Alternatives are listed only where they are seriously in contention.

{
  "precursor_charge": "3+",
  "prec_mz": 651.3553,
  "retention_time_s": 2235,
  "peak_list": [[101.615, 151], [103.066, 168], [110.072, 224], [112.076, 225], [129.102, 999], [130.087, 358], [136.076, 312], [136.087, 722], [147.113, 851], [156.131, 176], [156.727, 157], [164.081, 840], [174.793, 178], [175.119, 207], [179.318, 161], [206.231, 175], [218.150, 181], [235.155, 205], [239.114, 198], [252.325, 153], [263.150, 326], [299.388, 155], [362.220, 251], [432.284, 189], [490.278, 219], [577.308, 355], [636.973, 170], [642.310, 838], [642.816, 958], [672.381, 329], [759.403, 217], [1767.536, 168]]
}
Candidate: [Delta:H(2)C(2)]-HVVQSISTQQEKETIAK
Certainty: probable
Mods: an acetaldehyde adduct on the N-terminus; Mass error: +3.4 ppm; Backbone bonds with an ion: 8 of 16; Protein match: ATP synthase peripheral stalk subunit b, mitochondrial (ATP5PB, P24539); Location: 222-238
Peak annotations: 110.072 [Imm-H] | 129.102 [y1-H2O] | 130.087 [y1-NH3] | 136.087 [a1] | 147.113 [y1] | 164.081 [b1] | 218.150 [y2] | 235.155 [a2] | 263.150 [b2] | 362.220 [b3] | 432.284 [y4] | 490.278 [b4] | 577.308 [b5] | 672.381 [b6-H2O]

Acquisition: The sample was obtained from Homo sapiens. Recorded for this sample: run type: fraction series; material: kidney cortex biopsy, pooled; fraction: gel slice 20. Peptides were produced with trypsin as the protease. Instrument of acquisition: Q Exactive HF.